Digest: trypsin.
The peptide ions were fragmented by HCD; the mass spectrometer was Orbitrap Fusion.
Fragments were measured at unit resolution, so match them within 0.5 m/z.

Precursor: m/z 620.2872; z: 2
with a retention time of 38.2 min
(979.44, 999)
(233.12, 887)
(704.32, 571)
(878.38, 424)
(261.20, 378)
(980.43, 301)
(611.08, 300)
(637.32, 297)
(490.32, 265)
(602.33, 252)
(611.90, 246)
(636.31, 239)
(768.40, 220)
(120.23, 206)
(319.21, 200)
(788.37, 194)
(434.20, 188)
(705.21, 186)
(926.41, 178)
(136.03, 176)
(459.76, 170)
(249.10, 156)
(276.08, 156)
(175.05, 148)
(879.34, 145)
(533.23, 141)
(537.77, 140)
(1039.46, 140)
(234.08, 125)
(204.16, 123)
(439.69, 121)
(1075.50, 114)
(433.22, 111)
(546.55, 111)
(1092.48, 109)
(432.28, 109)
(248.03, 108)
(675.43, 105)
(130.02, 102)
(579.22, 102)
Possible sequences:
- FLTC[+71.0371]GNVDDGK, probable
PTMs: propionamide on C4
Matched intensity: 59%
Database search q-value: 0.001
Fragment annotation:
(979.44, 999) y9
(233.12, 887) a2
(704.32, 571) y7
(878.38, 424) y8
(261.20, 378) b2
(980.43, 301) y9 13C
(611.08, 300) unassigned
(637.32, 297) unassigned
(490.32, 265) y9(2+)
(602.33, 252) unassigned
(611.90, 246) unassigned
(636.31, 239) unassigned
(768.40, 220) unassigned
(120.23, 206) unassigned
(319.21, 200) y3
(788.37, 194) b7-H2O
(434.20, 188) y4
(705.21, 186) y7 13C
(926.41, 178) unassigned
(136.03, 176) unassigned
(459.76, 170) unassigned
(249.10, 156) unassigned
(276.08, 156) unassigned
(175.05, 148) unassigned
(879.34, 145) y8 13C
(533.23, 141) y5
(537.77, 140) unassigned
(1039.46, 140) unassigned
(234.08, 125) unassigned
(204.16, 123) y2
(439.69, 121) y8(2+)
(1075.50, 114) b10-H2O or y10-NH3
(433.22, 111) unassigned
(546.55, 111) unassigned
(1092.48, 109) y10
(432.28, 109) unassigned
(248.03, 108) unassigned
(675.43, 105) unassigned
(130.02, 102) y1-NH3
(579.22, 102) unassigned